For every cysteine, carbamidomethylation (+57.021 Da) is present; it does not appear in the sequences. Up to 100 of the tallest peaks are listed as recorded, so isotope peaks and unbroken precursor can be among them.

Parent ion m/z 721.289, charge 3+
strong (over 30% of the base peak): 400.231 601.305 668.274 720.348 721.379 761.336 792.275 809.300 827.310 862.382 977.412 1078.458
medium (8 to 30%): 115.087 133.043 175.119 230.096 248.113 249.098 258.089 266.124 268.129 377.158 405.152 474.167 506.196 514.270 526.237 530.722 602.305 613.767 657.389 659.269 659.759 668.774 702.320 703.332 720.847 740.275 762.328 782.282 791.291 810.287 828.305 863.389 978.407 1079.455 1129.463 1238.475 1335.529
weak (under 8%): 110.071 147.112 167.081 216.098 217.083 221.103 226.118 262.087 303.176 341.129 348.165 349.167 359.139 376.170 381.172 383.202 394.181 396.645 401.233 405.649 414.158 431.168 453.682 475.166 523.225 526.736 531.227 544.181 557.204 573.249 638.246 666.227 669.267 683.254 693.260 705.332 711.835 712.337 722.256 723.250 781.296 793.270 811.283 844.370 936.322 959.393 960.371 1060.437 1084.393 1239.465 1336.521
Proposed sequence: QHQECGSPCTDTCSNPQR (99%)
Chemical formula: C81H128N30O34S3; Bonds covered: 16 of 17; Order not fixed by the main ion series: Q1-H2
Ion assignments:
| m/z | ion |
|---|---|
| 175.12 | y1 |
| 303.18 | y2 |
| 400.23 | y3 |
| 514.27 | y4 |
| 601.31 | y5 |
| 761.34 | y6 |
| 381.17 | y6++ |
| 862.38 | y7 |
| 977.41 | y8 |
| 1078.46 | y9 |
| 1238.48 | y10 |
| 1335.53 | y11 |
| 668.27 | y11++ |
| 266.12 | b2 |
| 394.18 | b3 |
| 523.23 | b4 |
| 683.25 | b5 |
| 740.28 | b6 |
| 827.31 | b7 |
| 414.16 | b7++ |
| 1084.39 | b9 |
| 383.20 | y3-NH3 |
| 844.37 | y7-H2O |
| 959.39 | y8-H2O |
| 960.37 | y8-NH3 |
| 1060.44 | y9-H2O |
| 530.72 | y9-H2O++ |
| 659.27 | y11-H2O++ |
| 659.76 | y11-NH3++ |
| 248.11 | b2-H2O |
| 249.10 | b2-NH3 |
| 376.17 | b3-H2O |
| 377.16 | b3-NH3 |
| 506.20 | b4-NH3 |
| 666.23 | b5-NH3 |
| 723.25 | b6-NH3 |
| 809.30 | b7-H2O |
| 810.29 | b7-NH3 |
| 405.15 | b7-H2O++ |
| 453.68 | b8-H2O++ |
| 217.08 | int. TD |
| 226.12 | int. PQ |
| 230.10 | int. PC-CO |
| 258.09 | int. PC |
| 262.09 | int. CT |
| 341.13 | int. PCT-H2O |
| 359.14 | int. PCT |
| 474.17 | int. PCTD |
| 110.07 | H immonium |
| 133.04 | C(cam) immonium |
| 401.23 | y3 13C |
| 475.17 | int. PCTD 13C |
| 531.23 | y9-H2O++ 13C |
| 602.31 | y5 13C |
| 668.77 | y11++ 13C |
| 811.28 | b7-NH3 13C |
| 828.31 | b7 13C |
| 863.39 | y7 13C |
| 1079.46 | y9 13C |
| 1336.52 | y11 13C |

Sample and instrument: Organism(s): Homo sapiens. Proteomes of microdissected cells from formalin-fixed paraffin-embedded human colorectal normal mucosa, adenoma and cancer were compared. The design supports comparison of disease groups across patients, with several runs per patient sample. Conditions of this sample: material: colorectal tissue, microdissected cells (FFPE); clinical group: adenoma. Acquired with HCD fragmentation.